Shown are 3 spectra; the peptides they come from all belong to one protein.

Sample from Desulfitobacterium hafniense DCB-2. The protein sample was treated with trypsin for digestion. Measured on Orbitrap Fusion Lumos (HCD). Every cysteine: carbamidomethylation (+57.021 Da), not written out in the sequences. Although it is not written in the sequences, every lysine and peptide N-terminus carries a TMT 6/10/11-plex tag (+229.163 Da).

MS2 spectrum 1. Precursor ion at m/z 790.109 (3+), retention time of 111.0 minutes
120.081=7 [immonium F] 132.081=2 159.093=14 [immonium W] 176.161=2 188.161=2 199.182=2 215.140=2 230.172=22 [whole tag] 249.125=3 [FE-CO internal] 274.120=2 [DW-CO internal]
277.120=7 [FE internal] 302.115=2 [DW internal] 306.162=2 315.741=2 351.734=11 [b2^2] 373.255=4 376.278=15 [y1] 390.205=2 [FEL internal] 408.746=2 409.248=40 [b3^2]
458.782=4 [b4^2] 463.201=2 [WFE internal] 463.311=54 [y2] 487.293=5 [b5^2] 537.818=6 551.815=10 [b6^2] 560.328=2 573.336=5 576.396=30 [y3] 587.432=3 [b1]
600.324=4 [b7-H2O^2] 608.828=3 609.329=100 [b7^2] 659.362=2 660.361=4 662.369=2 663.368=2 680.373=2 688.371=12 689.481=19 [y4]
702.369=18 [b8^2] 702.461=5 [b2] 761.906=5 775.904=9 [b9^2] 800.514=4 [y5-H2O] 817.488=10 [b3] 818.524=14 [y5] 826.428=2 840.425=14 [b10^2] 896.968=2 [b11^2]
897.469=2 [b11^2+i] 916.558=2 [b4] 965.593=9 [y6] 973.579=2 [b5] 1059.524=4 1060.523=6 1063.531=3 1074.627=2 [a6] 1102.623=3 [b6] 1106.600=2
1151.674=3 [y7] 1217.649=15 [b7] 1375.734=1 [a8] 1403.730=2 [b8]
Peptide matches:
1) KDDVGEDWFELISK [99%]

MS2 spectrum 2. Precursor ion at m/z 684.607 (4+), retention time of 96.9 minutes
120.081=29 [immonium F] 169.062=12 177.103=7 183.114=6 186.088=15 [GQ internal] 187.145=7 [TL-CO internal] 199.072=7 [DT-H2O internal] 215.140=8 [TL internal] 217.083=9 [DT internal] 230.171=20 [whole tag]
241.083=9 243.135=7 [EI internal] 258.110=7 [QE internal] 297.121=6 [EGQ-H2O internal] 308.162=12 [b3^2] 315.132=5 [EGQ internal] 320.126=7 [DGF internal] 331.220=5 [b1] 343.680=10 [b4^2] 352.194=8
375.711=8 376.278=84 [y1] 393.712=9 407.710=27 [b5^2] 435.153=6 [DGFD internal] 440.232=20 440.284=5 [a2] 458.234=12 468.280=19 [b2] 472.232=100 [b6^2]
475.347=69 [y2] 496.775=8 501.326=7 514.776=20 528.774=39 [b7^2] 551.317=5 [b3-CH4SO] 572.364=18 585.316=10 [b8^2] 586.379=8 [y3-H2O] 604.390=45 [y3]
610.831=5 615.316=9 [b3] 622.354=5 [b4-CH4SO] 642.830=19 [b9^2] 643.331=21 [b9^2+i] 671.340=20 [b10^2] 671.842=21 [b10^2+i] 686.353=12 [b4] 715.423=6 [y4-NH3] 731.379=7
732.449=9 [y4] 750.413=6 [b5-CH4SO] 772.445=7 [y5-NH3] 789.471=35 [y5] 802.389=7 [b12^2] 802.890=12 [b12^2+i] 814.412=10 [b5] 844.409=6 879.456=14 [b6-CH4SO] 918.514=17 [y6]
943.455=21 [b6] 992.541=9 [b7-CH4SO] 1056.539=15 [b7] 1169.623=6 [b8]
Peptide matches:
1) THM[Oxidation]AQEILDGFDTLEGQEVK [99%]

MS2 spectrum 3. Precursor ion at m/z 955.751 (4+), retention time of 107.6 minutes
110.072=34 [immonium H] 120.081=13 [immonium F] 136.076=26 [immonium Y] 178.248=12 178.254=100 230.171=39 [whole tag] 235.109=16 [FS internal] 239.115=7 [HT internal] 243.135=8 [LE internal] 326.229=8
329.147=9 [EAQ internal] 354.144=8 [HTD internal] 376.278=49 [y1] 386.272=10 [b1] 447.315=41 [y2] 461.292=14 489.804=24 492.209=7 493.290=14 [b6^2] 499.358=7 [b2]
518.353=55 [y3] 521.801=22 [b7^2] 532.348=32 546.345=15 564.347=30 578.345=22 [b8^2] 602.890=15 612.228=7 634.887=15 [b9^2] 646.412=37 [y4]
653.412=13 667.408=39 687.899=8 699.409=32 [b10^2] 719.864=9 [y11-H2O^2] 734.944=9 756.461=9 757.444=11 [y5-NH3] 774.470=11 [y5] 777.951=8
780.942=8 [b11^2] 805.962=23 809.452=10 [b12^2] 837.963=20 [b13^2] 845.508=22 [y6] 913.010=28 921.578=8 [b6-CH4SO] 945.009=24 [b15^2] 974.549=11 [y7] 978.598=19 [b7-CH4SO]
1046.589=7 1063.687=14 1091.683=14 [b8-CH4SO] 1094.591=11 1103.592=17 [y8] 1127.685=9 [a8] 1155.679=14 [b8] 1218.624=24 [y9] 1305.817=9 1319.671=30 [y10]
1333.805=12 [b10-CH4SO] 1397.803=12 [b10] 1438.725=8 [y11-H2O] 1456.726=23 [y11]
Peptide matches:
1) RLPM[Oxidation]LEGILEYGGVDFSQIHTDEEAQQAAK [99%]

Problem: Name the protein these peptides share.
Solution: Lysine--tRNA ligase (lysS, B8FZE8).

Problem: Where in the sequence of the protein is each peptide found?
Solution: THMAQEILDGFDTLEGQEVK (33-52), KDDVGEDWFELISK (84-97), RLPMLEGILEYGGVDFSQIHTDEEAQQAAK (308-337).

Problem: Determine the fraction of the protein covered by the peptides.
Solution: 64 of 488 residues, which is 13%.